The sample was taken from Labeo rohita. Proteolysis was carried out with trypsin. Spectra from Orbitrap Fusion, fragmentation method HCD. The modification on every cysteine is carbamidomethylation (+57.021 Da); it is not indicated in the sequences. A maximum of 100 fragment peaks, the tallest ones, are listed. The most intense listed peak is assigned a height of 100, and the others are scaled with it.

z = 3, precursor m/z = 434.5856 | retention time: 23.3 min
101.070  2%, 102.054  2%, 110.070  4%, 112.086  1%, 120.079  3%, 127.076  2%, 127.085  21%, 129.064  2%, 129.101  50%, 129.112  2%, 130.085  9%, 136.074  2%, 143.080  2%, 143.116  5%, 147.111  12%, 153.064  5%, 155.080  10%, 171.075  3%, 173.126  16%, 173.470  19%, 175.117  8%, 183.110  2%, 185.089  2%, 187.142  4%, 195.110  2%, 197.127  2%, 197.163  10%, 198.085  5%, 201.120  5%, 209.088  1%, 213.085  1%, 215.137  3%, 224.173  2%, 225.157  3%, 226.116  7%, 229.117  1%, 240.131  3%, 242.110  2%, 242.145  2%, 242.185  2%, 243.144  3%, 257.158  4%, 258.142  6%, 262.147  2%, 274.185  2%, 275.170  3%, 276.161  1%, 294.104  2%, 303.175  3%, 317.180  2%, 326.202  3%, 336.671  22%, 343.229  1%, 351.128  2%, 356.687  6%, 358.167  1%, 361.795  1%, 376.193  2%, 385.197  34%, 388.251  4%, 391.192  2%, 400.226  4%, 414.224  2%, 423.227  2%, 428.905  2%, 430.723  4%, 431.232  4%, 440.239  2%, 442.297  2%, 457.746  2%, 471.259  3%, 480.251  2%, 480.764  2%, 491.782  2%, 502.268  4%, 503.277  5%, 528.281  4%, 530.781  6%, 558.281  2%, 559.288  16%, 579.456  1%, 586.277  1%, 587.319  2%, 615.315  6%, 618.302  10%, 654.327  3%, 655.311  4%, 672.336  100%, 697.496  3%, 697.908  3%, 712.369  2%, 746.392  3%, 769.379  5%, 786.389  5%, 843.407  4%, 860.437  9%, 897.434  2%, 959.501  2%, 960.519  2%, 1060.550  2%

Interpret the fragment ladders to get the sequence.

In neutral form, the 3+ precursor at m/z 434.5856 has a mass of 1300.735 Da.

y series, read from the C-terminus, beginning at water plus a proton (19.018):
y1 147.111: +128.093 = K
y2 275.170: +128.059 = Q
y3 388.251: +113.081 = L/I
y4 503.277: +115.026 = D
y5 618.302: +115.025 = D
y6 746.392: +128.090 = K
y7 860.437: +114.045 = N
y8 959.501: +99.064 = V
y9 1060.550: +101.049 = T
Going from the last y ion to the whole peptide (MH+): 241.19 = a gap that fits K + L/I (order open)

b ions: N-terminus first, starting mass one proton (1.007):
b2 242.185: +241.178 = a gap that fits K + L/I (order open)
b3 343.229: +101.044 = T
b4 442.297: +99.068 = V

Sequence with mass gaps: [gap 241.178]TVNKDDLQK. I and L are not distinguished.

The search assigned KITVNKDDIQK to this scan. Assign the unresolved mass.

KI weighs 241.179, for the gap of 241.178.
Calculated mass 1300.735 Da; observed 1300.735 Da.

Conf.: 99%
Fragment ions: 101.070 -> immonium Q | 129.101 -> y1-H2O | 130.085 -> y1-NH3 | 147.111 -> y1 | 224.173 -> b2-H2O | 225.157 -> b2-NH3 | 242.185 -> b2 | 257.158 -> y2-H2O | 258.142 -> y2-NH3 | 275.170 -> y2 | 326.202 -> b3-NH3 | 343.229 -> b3 | 388.251 -> y3 | 428.905 -> precursor-NH3 3+ | 430.723 -> y7 2+ | 442.297 -> b4 | 457.746 -> b8 2+ | 480.251 -> y8 2+ | 503.277 -> y4 | 530.781 -> y9 2+ | 587.319 -> y10 2+ | 618.302 -> y5 | 746.392 -> y6 | 843.407 -> y7-NH3 | 860.437 -> y7 | 959.501 -> y8 | 1060.550 -> y9